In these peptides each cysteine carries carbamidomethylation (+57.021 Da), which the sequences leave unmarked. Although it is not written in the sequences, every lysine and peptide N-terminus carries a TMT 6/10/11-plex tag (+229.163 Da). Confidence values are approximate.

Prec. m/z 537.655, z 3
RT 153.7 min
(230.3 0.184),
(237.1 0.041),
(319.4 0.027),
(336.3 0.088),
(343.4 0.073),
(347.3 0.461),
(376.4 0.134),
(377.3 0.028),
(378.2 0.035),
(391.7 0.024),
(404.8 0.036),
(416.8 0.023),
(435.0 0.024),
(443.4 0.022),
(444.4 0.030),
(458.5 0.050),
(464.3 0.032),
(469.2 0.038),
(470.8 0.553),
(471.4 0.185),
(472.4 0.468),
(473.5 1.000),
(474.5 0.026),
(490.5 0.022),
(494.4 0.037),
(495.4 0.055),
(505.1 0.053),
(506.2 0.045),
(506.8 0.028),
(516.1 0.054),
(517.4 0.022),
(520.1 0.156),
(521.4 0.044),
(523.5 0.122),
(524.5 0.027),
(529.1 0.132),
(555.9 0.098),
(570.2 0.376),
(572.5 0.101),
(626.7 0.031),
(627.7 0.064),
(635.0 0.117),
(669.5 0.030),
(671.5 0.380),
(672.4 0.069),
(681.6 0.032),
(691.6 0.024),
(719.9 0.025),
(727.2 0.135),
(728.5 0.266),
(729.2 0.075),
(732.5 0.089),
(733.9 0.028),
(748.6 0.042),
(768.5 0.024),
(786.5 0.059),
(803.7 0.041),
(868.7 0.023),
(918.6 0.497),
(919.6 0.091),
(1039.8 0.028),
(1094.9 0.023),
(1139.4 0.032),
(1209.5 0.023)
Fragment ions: 376.4 [y1 +K] | 473.5 [y2 +P] | 572.5 [y3 +V] | 671.5 [y4 +V] | 336.3 [y4²⁺] | 404.8 [y5²⁺ +D(na)] | 635.0 [y9²⁺] | 343.4 [b1 +I] | 472.4 [b2 +E] | 732.5 [b4 +LF] | 803.7 [b5 +A] | 470.8 [b6²⁺ +D(na)] | 1039.8 [b7 +V] | 444.4 [a2] | 570.2 [b8²⁺ or y8²⁺] | 377.3 [y1 isotope] | 474.5 [y2 isotope] | 672.4 [y4 isotope]
Top hit: IELFADVVPK plus a sodium ion in place of a proton (+21.982 Da), site not determined (90%)
Measured neutral mass: 1609.943 Da

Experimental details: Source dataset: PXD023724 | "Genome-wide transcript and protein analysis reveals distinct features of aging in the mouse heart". Origin (species): Mus musculus. Sample conditions: strain: Diversity Outbred; material: heart; mixed in run: 10 mice of ages 6, 12 and 18 months, both sexes. The proteins had been digested by trypsin. Instrument = Orbitrap Fusion; fragmentation = CID. Low-resolution MS/MS; allow 0.5 m/z on fragment masses.